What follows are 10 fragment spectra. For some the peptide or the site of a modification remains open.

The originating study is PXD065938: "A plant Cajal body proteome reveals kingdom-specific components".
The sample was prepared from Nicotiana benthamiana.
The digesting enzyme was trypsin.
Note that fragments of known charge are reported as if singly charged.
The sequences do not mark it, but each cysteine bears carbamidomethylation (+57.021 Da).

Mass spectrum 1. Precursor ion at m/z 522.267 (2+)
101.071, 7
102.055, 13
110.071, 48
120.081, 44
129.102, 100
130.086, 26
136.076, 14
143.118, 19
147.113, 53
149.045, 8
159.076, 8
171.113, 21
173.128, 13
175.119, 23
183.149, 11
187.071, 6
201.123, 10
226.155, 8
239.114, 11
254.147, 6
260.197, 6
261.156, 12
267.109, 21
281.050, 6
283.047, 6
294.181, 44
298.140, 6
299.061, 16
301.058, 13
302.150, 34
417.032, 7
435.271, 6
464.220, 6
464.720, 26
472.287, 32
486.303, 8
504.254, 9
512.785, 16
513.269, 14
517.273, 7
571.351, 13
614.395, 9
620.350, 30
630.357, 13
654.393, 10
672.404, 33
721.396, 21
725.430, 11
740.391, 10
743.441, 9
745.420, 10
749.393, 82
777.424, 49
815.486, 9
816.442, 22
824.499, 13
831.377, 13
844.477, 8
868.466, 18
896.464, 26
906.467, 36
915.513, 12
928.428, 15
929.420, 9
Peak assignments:
175.119	y1
517.273	y4
630.357	y5
777.424	y6
906.467	y7
267.109	b2
239.114	a2
102.055	imm(E)
110.071	imm(H)
120.081	imm(F)
Plausible peptides:
* HEFLENVR - 90%
Monoisotopic mass: 1042.5196 Da | Backbone bonds with an ion: 5 of 7 | Measured neutral mass: 1042.519 Da

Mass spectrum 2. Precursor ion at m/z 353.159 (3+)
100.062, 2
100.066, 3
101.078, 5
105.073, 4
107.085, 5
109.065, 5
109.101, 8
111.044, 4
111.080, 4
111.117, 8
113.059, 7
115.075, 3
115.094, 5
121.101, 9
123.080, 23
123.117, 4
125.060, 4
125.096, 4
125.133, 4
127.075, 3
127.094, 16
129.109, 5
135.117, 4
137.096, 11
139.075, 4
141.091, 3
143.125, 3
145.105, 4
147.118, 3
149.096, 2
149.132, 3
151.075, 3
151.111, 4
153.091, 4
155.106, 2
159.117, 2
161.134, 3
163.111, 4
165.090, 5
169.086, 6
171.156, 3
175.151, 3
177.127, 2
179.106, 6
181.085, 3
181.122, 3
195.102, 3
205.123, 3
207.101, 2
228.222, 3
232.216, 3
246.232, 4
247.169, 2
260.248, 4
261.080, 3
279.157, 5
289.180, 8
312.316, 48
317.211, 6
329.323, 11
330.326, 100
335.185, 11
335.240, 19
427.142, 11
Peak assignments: no ion series assigned
Plausible peptides: unknown
Measured neutral mass: 1056.455 Da

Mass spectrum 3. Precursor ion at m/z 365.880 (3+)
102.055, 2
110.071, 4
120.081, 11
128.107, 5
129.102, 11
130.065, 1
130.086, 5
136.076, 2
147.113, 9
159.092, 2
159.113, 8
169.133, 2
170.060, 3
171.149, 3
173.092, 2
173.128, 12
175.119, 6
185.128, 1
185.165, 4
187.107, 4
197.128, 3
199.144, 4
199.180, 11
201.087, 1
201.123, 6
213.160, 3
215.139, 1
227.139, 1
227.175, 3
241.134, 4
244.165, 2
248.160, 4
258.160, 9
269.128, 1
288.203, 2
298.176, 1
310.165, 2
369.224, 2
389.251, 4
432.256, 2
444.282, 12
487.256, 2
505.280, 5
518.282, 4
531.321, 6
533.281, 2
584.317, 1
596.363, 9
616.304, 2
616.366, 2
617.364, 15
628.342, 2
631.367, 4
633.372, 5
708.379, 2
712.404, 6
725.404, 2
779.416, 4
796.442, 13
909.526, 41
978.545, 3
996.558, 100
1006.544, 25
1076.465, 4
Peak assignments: no ion series assigned
Plausible peptides: unidentified
Measured neutral mass: 1094.618 Da

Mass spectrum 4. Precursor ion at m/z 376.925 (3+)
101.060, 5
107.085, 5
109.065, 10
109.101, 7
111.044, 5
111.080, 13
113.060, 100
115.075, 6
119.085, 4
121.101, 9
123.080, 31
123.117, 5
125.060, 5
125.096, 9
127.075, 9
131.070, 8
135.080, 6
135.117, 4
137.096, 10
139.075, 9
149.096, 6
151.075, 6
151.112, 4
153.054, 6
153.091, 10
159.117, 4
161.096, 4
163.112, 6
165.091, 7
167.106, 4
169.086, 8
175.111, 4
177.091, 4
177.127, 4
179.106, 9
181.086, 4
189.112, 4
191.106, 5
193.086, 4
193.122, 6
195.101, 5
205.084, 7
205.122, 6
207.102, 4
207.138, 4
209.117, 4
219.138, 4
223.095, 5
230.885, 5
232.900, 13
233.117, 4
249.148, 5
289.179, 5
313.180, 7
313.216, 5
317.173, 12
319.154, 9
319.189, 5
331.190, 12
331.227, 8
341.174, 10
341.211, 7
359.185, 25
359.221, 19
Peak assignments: no ion series assigned
Plausible peptides: unassigned
Measured neutral mass: 1127.753 Da

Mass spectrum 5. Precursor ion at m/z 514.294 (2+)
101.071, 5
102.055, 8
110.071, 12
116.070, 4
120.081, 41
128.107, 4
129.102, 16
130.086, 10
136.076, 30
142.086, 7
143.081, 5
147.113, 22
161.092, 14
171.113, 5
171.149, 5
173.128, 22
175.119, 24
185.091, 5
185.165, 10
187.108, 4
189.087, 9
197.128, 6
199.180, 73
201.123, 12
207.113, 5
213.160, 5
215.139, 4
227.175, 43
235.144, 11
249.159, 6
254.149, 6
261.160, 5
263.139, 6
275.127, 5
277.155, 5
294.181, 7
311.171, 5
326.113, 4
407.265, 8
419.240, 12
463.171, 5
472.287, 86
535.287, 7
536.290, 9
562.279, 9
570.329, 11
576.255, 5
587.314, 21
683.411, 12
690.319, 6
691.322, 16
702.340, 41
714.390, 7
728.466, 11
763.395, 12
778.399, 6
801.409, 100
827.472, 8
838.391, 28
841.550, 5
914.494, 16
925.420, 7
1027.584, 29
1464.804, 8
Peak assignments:
175.119	y1
472.287	y4
587.314	y5
702.340	y6
801.409	y7
914.494	y8
227.175	b2
199.180	a2
173.128	internal SL-CO
185.091	internal PS
185.165	internal LV-CO
201.123	internal SL
213.160	internal LV
Plausible peptides:
* LLVDDPSLR - 95%
Monoisotopic mass: 1026.5710 Da | Backbone bonds with an ion: 6 of 8 | Measured neutral mass: 1026.573 Da

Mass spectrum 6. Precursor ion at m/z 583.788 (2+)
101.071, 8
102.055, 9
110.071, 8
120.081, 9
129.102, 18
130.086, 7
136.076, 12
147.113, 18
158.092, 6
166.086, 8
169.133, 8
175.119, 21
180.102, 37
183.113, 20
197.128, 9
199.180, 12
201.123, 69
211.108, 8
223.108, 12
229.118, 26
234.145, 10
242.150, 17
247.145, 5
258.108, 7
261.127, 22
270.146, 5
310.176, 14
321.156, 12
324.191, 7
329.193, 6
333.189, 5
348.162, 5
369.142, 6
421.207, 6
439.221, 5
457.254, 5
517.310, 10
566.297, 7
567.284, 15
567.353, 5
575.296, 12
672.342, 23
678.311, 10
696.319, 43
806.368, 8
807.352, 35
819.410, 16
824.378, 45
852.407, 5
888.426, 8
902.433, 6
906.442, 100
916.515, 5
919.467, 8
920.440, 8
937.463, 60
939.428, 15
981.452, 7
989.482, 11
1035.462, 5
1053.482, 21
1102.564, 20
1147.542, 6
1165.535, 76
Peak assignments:
147.113	y1
310.176	y2
439.221	y3
696.319	y5
824.378	y6
937.463	y7
229.118	b2
129.102	y1-H2O
130.086	y1-NH3
421.207	y3-H2O
678.311	y5-H2O
806.368	y6-H2O
807.352	y6-NH3
920.440	y7-NH3
211.108	b2-H2O
324.191	b3-H2O
102.055	a1
201.123	a2
101.071	imm(Q)
136.076	imm(Y)
Plausible peptides:
* EVLQEQEYK isolated at M+1 - 90%
Monoisotopic mass: 1164.5663 Da | Backbone bonds with an ion: 6 of 8 | Measured neutral mass: 1165.561 Da (M+1 peak)

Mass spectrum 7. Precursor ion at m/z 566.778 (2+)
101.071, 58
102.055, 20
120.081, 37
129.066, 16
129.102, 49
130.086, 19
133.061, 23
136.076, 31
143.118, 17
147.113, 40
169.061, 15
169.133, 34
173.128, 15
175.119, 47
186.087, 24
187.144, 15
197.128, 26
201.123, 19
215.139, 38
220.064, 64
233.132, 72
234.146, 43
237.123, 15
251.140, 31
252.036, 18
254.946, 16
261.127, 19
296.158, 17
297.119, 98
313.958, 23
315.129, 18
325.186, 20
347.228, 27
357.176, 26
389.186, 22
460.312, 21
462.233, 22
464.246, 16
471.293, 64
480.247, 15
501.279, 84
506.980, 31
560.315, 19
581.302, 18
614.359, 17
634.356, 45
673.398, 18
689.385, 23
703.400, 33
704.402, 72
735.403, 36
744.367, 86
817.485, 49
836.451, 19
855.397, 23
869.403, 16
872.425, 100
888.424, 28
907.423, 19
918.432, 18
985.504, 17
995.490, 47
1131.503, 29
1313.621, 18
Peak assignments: no ion series assigned
Plausible peptides: unassigned
Measured neutral mass: 1131.541 Da

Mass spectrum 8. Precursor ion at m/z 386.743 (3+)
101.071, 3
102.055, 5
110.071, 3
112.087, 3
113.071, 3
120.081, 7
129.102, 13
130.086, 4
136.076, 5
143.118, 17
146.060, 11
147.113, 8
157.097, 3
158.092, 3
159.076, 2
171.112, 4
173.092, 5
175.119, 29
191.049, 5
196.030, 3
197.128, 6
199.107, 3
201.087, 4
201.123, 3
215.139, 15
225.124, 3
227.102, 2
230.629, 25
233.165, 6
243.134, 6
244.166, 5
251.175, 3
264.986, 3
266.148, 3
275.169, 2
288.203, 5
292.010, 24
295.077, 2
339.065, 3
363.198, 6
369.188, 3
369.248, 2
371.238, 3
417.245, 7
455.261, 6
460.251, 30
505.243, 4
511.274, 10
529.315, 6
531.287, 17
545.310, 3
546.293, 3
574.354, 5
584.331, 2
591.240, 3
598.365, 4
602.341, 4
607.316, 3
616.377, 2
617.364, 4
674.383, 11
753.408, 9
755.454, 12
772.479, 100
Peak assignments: no ion series assigned
Plausible peptides: none found
Measured neutral mass: 1157.207 Da

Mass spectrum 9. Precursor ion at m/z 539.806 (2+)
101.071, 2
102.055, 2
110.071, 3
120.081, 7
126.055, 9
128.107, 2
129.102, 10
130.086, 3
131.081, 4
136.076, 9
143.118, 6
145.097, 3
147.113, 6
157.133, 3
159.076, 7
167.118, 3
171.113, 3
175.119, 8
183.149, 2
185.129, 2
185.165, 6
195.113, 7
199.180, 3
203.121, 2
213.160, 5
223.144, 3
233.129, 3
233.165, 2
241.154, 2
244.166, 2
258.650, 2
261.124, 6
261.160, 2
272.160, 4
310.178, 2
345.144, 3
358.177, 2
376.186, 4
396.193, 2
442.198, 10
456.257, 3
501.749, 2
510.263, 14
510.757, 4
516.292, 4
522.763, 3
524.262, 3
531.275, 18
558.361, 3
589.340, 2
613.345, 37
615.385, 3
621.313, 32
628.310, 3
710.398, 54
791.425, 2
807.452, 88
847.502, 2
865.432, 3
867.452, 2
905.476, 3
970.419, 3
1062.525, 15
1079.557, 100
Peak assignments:
175.119	y1
516.292	y4
613.345	y5
710.398	y6
807.452	y7
159.076	b2
272.160	b3
131.081	a2
244.166	a3
120.081	imm(F)
Plausible peptides:
* SALPPPPPFR - 90%
Monoisotopic mass: 1077.5971 Da | Backbone bonds with an ion: 6 of 9 | Measured neutral mass: 1077.597 Da

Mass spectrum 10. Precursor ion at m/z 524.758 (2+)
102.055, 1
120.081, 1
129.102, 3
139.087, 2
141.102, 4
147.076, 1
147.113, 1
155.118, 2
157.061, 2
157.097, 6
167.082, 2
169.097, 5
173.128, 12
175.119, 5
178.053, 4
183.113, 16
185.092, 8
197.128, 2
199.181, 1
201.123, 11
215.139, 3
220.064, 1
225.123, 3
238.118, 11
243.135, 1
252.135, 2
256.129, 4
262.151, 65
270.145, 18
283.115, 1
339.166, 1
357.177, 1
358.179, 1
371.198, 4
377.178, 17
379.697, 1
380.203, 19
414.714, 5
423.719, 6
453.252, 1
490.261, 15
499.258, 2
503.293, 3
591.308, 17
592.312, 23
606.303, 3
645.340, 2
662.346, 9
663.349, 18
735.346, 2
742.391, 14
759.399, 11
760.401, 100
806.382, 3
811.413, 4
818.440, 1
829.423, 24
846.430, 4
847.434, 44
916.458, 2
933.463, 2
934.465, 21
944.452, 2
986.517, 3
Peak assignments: no ion series assigned
Plausible peptides: not identified
Measured neutral mass: 1047.501 Da